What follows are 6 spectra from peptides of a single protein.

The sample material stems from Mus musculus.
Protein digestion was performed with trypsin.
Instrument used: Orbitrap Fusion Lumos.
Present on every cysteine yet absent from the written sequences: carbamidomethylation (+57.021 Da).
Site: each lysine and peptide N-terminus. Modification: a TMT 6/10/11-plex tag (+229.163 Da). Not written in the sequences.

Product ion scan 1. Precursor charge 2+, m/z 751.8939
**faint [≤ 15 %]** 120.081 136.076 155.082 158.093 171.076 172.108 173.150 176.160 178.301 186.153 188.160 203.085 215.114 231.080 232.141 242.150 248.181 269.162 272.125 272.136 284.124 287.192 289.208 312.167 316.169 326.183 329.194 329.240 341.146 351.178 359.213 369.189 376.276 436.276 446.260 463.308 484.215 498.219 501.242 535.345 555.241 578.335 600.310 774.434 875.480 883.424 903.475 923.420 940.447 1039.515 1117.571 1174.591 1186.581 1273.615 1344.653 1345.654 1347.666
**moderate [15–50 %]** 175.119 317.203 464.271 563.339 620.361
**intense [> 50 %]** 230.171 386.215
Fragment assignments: 120.081 is immonium F, 155.082 is GP internal, 158.093 is y1-NH3, 175.119 is y1, 215.114 is y2-NH3, 230.171 is whole tag, 232.141 is y2, 272.125 is VDG internal, 284.124 is PGE internal, 289.208 is a1, 312.167 is y3-NH3, 317.203 is b1, 329.194 is y3, 341.146 is GPGE internal, 369.189 is y4-NH3, 386.215 is y4, 436.276 is a2, 446.260 is b2-H2O, 464.271 is b2, 484.215 is y5-NH3, 498.219 is PGEVD internal, 501.242 is y5, 535.345 is a3, 555.241 is PGEVDG internal, 563.339 is b3, 600.310 is y6, 620.361 is b4, 774.434 is b6, 875.480 is a7, 883.424 is y9, 903.475 is b7, 923.420 is y10-NH3, 940.447 is y10, 1039.515 is y11, 1117.571 is b9, 1174.591 is b10, 1186.581 is y12
Possible sequences:
* SFVGPGEVDGPGR (confidence 99%)

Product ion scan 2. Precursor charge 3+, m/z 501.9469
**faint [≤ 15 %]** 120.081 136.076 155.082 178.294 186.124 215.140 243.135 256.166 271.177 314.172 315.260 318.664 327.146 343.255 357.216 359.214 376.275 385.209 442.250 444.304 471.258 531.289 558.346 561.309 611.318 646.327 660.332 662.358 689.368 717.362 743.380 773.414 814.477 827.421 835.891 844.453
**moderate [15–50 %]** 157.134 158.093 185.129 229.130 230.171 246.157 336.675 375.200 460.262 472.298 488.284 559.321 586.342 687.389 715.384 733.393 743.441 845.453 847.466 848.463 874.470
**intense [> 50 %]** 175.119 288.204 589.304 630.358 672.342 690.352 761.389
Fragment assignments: 157.134 is AL-CO internal, 158.093 is y1-NH3, 175.119 is y1, 185.129 is AL internal, 215.140 is LE-CO internal, 229.130 is y2-NH3, 230.171 is whole tag, 243.135 is LE internal, 246.157 is y2, 256.166 is ALA internal, 314.172 is ALE internal, 357.216 is TALA internal, 359.214 is b1, 375.200 is y3, 385.209 is AALE internal, 442.250 is b2-H2O, 460.262 is b2, 471.258 is y4-NH3, 488.284 is y4, 559.321 is y5, 561.309 is a3, 589.304 is b3, 630.358 is y6, 662.358 is a4, 672.342 is b4-H2O, 690.352 is b4, 733.393 is a5, 743.380 is b5-H2O, 743.441 is y7, 761.389 is b5, 814.477 is y8, 874.470 is b6
Possible sequences:
* ETETALAALEAR (confidence 99%)

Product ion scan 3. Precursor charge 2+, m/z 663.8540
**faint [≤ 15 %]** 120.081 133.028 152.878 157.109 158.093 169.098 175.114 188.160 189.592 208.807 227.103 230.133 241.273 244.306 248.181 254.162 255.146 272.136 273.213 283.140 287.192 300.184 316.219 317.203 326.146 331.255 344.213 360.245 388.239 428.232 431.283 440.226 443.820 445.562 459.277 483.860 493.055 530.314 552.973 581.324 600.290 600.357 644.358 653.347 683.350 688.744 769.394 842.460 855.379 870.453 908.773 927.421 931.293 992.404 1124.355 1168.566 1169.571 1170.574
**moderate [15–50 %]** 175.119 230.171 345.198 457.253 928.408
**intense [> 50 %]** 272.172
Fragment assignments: 157.109 is y1-H2O, 158.093 is y1-NH3, 175.119 is y1, 230.171 is whole tag, 272.136 is y2-NH3, 283.140 is ANP internal, 287.192 is b1, 360.245 is a2, 388.239 is b2, 431.283 is a3, 440.226 is y4-NH3, 457.253 is y4, 459.277 is b3, 530.314 is b4, 644.358 is b5, 683.350 is y6, 842.460 is a7, 870.453 is b7
Possible sequences:
* GTAANPEPANR (confidence 99%)

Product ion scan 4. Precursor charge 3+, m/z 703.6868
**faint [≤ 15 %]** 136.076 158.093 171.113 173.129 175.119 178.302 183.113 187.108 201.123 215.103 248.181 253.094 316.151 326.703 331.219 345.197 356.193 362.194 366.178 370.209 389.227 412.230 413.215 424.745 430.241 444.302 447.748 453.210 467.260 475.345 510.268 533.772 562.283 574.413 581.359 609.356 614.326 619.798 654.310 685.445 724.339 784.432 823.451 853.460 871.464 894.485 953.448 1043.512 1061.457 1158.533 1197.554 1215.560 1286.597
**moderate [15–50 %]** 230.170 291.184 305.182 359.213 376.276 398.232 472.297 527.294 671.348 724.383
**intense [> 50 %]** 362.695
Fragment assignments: 158.093 is y1-NH3, 171.113 is VA internal, 173.129 is SL-CO internal, 175.119 is y1, 183.113 is SL-H2O internal, 187.108 is DV-CO internal, 201.123 is SL internal, 215.103 is DV internal, 230.170 is whole tag, 253.094 is HD internal, 305.182 is b3++, 316.151 is DSL internal, 331.219 is a1, 356.193 is y3-NH3, 359.213 is b1, 362.695 is b4++, 366.178 is IHD internal, 412.230 is b5++, 413.215 is y4-NH3, 430.241 is y4, 444.302 is a2, 447.748 is b6++, 472.297 is b2, 510.268 is y5-NH3, 527.294 is y5, 533.772 is b8++, 562.283 is b9++, 581.359 is a3, 609.356 is b3, 614.326 is y6, 619.798 is b10++, 671.348 is y7, 724.383 is b4, 784.432 is y8, 823.451 is b5, 853.460 is y9-H2O, 871.464 is y9, 894.485 is b6, 1043.512 is y11, 1158.533 is y12, 1197.554 is y13-H2O, 1215.560 is y13, 1286.597 is y14
Possible sequences:
* EIHDVAGDGDSLGSPGPTR (confidence 99%)

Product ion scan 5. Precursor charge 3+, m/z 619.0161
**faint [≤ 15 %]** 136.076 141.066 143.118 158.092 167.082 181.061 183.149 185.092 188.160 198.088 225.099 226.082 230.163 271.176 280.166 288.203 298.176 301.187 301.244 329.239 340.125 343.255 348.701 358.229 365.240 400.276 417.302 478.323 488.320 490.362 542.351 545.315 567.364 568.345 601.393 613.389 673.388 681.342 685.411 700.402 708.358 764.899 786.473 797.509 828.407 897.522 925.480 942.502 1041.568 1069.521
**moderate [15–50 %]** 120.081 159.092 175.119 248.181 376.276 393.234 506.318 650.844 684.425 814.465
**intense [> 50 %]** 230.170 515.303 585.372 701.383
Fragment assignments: 158.092 is y1-NH3, 159.092 is immonium W, 167.082 is PS-H2O internal, 175.119 is y1, 185.092 is PS internal, 230.170 is whole tag, 271.176 is y2-NH3, 280.166 is PSL-H2O internal, 288.203 is y2, 298.176 is PSL internal, 301.244 is a1, 329.239 is b1, 400.276 is b2, 488.320 is y4, 515.303 is b3, 567.364 is y5-H2O, 568.345 is y5-NH3, 585.372 is y5, 673.388 is a4, 700.402 is y6, 701.383 is b4, 786.473 is a5, 814.465 is b5, 925.480 is y8-NH3, 942.502 is y8, 1041.568 is y9
Possible sequences:
* VADWLVQNDPSLLR (confidence 99%)

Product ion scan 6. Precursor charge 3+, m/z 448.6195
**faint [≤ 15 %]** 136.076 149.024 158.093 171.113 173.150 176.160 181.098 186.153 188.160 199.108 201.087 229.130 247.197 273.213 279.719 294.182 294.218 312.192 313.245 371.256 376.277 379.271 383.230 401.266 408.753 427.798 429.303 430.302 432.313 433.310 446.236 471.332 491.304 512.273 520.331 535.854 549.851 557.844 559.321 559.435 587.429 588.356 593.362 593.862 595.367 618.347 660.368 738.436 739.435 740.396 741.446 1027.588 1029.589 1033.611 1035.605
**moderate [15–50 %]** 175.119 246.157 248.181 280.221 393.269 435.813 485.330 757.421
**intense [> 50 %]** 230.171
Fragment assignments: 158.093 is y1-NH3, 175.119 is y1, 229.130 is y2-NH3, 230.171 is whole tag, 246.157 is y2, 294.182 is PTI-H2O internal, 294.218 is b1++, 312.192 is PTI internal, 383.230 is PTIA internal, 393.269 is b3++, 446.236 is y4, 485.330 is b5++, 512.273 is PTIAE internal, 549.851 is b6++, 559.321 is y5, 559.435 is a1, 587.429 is b1, 660.368 is y6, 740.396 is y7-NH3, 757.421 is y7
Possible sequences:
* KPTIAEAR (confidence 99%)

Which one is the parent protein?
Centrosomal protein of 170 kDa protein B (Cep170b, Q80U49).